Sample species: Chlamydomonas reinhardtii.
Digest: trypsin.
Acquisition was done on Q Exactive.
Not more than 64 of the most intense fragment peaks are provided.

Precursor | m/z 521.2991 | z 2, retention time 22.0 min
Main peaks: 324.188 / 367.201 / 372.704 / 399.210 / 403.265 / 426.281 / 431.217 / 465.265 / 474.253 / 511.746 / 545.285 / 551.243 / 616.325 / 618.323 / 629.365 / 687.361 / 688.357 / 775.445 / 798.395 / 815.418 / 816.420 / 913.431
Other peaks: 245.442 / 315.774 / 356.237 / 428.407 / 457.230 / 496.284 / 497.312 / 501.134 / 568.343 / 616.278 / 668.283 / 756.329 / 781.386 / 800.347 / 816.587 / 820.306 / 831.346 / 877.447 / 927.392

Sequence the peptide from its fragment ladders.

Neutral mass 1040.584 Da (precursor m/z 521.2991, 2+).

y series, reading in from the C-terminus, initial value water plus a proton (19.018):
y? 474.253: +455.235 = unidentified residues
y? 545.285: +71.032 = A
y? 616.325: +71.040 = A
y? 687.361: +71.036 = A
y? 815.418: +128.057 = Q
Final y -> MH+: 226.17 = maybe L/I + L/I

b series, reading in from the N-terminus, initial value a proton (1.007):
b? 497.312: +496.305 = unidentified residues
b? 568.343: +71.031 = A
From the end of the b ladder to the whole peptide (MH+, less water): 455.24 = unidentified residues

Combined: <226.17>QAAA<455.235>. These steps give only the mass of each gap.

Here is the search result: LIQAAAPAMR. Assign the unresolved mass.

LI accounts for the 226.17 gap (calc. 226.168).
PAMR accounts for the 455.235 gap (calc. 455.231).
Its calculated mass is 1040.580 Da, and the precursor gives 1040.584.

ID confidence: near certain, 99%
Assignments: 616.33 -> y6, 687.36 -> y7, 545.29 -> y5, 474.25 -> y4, 798.40 -> y8-NH3, 815.42 -> y8, 457.23 -> y4-NH3, 568.34 -> b6, 497.31 -> b5